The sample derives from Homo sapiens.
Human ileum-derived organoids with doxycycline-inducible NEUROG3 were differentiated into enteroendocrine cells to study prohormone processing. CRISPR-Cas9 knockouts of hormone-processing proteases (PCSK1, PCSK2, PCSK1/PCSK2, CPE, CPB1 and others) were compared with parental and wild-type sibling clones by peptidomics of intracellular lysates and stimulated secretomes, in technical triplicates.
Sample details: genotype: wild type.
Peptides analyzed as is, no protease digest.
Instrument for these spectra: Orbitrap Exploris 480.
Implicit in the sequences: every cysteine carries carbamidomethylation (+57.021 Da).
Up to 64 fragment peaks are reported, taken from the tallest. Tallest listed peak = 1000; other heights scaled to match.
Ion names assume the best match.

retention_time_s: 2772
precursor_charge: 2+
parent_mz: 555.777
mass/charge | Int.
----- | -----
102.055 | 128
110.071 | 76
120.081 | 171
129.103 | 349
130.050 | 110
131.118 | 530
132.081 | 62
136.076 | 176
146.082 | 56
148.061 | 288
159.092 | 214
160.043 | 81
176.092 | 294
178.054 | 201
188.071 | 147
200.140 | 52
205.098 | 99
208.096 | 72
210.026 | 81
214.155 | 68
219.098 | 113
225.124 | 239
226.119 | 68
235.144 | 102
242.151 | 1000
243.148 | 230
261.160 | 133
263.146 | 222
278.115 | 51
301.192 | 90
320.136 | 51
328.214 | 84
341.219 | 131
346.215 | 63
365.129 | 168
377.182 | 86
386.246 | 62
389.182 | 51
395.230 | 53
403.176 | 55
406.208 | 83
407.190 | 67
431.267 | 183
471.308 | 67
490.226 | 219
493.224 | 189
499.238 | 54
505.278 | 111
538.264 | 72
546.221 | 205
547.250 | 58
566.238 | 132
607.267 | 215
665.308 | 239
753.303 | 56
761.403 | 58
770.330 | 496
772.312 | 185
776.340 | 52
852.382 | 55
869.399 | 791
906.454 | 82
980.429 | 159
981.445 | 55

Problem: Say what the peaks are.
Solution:
- 205.098: y1 +W
- 365.129: y2 +C
- 493.224: y3 +K
- 607.267: y4 +N
- 770.330: y5 +Y
- 869.399: y6 +V
- 499.238: y7²⁺ +Q
- 242.151: b2 +LQ
- 341.219: b3 +V
- 906.454: b7
- 753.303: y5-NH3
- 980.429: y7-NH3
- 225.124: b2-NH3
- 214.155: a2
- 243.148: NK internal
- 278.115: YN internal
- 377.182: VYN internal
- 403.176: NKC internal
- 406.208: YNK internal
- 505.278: VYNK internal
- 566.238: YNKC internal
- 136.076: imm(Y)
- 159.092: imm(W)

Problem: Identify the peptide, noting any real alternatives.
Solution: LQVYNKCW
Probability: 0.99
Next best: none

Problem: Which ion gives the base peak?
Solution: m/z 242.151, ion b2, the first 2 residues (LQ), charge 1+.

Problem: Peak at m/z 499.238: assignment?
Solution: m/z 499.238 is labelled y7²⁺, which refers to the last 7 residues (QVYNKCW), charge 2+.